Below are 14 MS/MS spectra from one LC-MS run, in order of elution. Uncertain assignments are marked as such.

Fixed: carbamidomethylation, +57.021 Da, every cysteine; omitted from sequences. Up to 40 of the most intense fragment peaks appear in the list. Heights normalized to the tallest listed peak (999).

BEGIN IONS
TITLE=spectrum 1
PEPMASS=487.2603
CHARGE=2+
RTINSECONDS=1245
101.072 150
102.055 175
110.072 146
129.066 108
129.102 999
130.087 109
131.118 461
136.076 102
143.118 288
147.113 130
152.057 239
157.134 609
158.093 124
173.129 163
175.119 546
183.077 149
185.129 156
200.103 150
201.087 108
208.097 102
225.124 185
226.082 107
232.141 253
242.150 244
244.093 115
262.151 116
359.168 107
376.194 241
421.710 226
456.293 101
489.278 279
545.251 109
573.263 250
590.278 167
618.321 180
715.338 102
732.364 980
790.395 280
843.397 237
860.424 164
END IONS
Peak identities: y(1) at 175.12, y(2) at 262.15, y(3) at 376.19, y(4) at 489.28, y(5) at 618.32, y(6) at 732.36, y(7) at 860.42, b(2) at 242.15, y(1)-NH3 at 158.09, y(3)-NH3 at 359.17, y(6)-NH3 at 715.34, y(7)-NH3 at 843.40, y(7)-H2O^2+ at 421.71, b(2)-NH3 at 225.12, imm(Q) at 101.07, imm(E) at 102.06
Rank 1: IQNELNSR [probable]

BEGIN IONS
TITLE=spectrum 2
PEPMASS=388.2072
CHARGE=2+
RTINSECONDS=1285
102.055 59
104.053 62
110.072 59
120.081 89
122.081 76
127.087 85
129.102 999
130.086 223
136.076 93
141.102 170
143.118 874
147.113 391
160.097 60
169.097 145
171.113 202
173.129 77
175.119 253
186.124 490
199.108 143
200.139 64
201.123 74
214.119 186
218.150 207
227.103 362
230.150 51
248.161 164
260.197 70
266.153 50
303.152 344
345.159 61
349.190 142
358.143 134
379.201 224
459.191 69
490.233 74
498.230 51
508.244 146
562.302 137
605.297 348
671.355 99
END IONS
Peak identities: y(1) at 147.11, y(2) at 248.16, y(3) at 379.20, y(4) at 508.24, y(5) at 605.30, y(5)^2+ at 303.15, b(2) at 171.11, y(1)-H2O at 129.10, y(1)-NH3 at 130.09, y(2)-H2O at 230.15, y(4)-H2O at 490.23, a(2) at 143.12, internal-PE-CO at 199.11, internal-PE at 227.10, internal-PEM at 358.14, internal-PEMT at 459.19, imm(E) at 102.06, imm(M) at 104.05
Rank 1: AVPEMTK [probable]

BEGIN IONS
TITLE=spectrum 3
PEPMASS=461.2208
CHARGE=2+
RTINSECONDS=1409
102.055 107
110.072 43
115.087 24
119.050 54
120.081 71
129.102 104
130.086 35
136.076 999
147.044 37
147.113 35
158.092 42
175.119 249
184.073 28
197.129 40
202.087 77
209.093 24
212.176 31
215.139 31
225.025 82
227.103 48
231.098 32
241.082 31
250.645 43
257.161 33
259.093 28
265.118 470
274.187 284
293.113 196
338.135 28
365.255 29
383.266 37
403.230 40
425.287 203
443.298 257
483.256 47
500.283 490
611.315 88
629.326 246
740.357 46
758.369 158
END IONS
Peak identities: y(1) at 175.12, y(2) at 274.19, y(3) at 403.23, y(4) at 500.28, y(4)^2+ at 250.65, y(5) at 629.33, y(6) at 758.37, b(2) at 293.11, y(1)-NH3 at 158.09, y(2)-NH3 at 257.16, y(4)-NH3 at 483.26, y(5)-H2O at 611.32, y(6)-H2O at 740.36, a(2) at 265.12, internal-EP-H2O at 209.09, internal-EP at 227.10, internal-EE-CO at 231.10, internal-EE-H2O at 241.08, internal-EE at 259.09, imm(E) at 102.06, imm(Y) at 136.08
Rank 1: YEEPEVR [secure]

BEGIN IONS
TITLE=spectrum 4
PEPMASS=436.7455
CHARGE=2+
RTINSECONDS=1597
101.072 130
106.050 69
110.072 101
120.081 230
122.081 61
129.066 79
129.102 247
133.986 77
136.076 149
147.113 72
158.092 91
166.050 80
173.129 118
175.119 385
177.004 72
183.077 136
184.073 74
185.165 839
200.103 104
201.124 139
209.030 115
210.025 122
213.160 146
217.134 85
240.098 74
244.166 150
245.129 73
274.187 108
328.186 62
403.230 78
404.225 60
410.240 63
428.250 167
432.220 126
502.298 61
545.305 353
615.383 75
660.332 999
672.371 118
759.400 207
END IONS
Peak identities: y(1) at 175.12, y(3) at 432.22, y(4) at 545.31, y(5) at 660.33, y(6) at 759.40, b(2) at 213.16, b(3) at 328.19, y(1)-NH3 at 158.09, a(2) at 185.17, imm(Q) at 101.07
Rank 1: LVDIQER [probable]

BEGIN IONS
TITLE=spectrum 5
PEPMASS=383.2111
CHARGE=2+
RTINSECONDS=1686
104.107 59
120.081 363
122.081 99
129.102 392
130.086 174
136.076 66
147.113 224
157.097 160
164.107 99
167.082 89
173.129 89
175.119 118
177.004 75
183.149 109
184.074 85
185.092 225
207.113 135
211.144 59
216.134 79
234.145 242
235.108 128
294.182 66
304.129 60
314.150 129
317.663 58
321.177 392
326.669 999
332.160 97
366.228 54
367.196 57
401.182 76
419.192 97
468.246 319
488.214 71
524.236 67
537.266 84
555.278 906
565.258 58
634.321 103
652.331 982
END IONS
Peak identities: y(1) at 147.11, y(2) at 234.15, y(3) at 321.18, y(4) at 468.25, y(5) at 555.28, y(6) at 652.33, y(6)^2+ at 326.67, b(2) at 211.14, y(1)-H2O at 129.10, y(1)-NH3 at 130.09, y(2)-H2O at 216.13, y(5)-H2O at 537.27, y(6)-H2O at 634.32, y(6)-H2O^2+ at 317.66, a(2) at 183.15, internal-PS-CO at 157.10, internal-PS-H2O at 167.08, internal-PS at 185.09, internal-SF-CO at 207.11, internal-SF at 235.11, internal-PSF-H2O at 314.15, internal-PSF at 332.16, internal-PSFS at 419.19, imm(F) at 120.08
Rank 1: IPSFSSK [probable]

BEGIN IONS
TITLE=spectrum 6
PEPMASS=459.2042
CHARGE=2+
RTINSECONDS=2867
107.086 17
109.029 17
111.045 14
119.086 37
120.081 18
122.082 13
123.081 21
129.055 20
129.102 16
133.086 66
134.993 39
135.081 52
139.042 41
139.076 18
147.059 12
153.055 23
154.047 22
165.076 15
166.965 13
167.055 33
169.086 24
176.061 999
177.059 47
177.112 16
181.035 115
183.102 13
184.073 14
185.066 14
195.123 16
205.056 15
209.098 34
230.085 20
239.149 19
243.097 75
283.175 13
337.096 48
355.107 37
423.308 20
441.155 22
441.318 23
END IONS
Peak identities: no assignments
Rank 1: no reliable match

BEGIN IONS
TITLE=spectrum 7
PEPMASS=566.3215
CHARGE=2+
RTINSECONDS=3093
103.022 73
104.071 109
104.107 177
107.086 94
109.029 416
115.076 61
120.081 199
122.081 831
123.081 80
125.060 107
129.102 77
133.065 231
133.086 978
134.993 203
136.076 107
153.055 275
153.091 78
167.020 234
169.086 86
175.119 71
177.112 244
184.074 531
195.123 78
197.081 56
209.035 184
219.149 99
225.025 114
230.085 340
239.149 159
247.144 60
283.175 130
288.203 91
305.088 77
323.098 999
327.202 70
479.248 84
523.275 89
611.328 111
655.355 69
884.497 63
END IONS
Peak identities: no assignments
Rank 1: no peptide assigned

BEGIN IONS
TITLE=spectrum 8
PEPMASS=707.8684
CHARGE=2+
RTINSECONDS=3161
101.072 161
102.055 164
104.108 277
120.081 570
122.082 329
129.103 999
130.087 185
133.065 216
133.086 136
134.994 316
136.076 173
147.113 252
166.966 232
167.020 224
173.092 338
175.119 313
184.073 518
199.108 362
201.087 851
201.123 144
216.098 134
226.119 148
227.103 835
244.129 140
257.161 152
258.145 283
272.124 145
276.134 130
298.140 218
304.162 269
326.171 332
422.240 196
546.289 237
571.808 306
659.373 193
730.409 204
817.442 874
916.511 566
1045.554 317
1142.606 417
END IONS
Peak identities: no assignments
Rank 1: no reliable match
A peptide near this m/z would explain some peaks: AEAPEVSAILEER, charge 2, m/z 707.36; its peaks: y(1) at 175.12, b(2) at 201.09, b(3) at 272.12, y(2) at 304.16, y(4) at 546.29, y(5) at 659.37, y(6) at 730.41, y(7) at 817.44, y(8) at 916.51, y(9) at 1045.55, y(10) at 1142.61

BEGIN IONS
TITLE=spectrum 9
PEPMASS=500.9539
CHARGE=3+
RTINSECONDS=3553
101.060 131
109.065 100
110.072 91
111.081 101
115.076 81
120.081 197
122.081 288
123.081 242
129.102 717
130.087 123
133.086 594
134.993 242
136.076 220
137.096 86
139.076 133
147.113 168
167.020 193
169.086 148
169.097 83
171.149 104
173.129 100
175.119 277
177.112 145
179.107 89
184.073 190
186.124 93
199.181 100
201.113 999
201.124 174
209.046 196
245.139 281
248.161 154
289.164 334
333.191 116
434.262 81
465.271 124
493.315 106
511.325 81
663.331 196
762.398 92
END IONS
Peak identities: no assignments
Rank 1: unassigned

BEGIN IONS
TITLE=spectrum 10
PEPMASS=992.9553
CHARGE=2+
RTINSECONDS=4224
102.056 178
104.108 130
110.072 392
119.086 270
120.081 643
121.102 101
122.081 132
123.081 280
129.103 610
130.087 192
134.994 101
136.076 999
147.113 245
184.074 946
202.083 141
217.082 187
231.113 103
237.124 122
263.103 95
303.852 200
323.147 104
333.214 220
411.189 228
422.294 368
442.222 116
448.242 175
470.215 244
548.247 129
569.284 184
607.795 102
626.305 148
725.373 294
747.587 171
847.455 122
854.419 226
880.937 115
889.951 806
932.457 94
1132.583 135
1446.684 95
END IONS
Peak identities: no assignments
Rank 1: unassigned

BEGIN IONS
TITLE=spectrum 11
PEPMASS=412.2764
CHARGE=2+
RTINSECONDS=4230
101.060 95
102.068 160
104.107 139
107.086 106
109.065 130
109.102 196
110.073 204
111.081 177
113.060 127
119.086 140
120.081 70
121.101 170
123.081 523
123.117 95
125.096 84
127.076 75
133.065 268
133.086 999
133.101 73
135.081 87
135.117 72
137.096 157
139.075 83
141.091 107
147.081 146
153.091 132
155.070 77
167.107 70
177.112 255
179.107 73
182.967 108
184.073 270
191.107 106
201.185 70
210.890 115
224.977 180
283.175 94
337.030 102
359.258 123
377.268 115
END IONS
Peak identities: no assignments
Rank 1: unidentified

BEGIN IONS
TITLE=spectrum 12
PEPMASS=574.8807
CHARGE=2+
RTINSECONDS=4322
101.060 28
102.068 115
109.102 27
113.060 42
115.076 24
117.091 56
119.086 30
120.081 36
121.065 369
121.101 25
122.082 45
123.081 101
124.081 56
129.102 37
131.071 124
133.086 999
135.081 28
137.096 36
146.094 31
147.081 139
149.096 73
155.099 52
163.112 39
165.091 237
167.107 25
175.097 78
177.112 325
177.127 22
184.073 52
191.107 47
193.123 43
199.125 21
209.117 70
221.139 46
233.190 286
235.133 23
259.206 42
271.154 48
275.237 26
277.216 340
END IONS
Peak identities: no assignments
Rank 1: not identified

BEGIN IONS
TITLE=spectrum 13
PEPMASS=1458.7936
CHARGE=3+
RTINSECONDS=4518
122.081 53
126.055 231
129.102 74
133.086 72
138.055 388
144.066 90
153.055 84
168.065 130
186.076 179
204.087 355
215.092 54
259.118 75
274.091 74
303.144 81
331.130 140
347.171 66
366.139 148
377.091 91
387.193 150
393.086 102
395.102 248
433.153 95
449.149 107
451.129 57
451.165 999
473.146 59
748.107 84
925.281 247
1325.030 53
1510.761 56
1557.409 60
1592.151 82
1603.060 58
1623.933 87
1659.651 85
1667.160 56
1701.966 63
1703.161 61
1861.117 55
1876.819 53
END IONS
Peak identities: no assignments
Rank 1: not identified

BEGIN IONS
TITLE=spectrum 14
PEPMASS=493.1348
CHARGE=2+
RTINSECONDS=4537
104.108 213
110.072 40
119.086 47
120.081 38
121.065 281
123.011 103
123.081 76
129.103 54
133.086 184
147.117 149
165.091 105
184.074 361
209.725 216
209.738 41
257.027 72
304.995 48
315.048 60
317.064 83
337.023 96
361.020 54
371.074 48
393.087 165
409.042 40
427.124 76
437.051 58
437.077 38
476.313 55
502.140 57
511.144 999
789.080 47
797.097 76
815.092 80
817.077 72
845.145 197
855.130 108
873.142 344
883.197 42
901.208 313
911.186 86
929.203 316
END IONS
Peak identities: no assignments
Rank 1: no confident match

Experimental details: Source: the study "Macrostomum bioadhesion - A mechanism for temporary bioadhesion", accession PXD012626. Organism of origin: Macrostomum lignano. Experimental condition: strain: DV1. The peptides result from digestion with trypsin. Note that the data were acquired on Q Exactive with HCD fragmentation.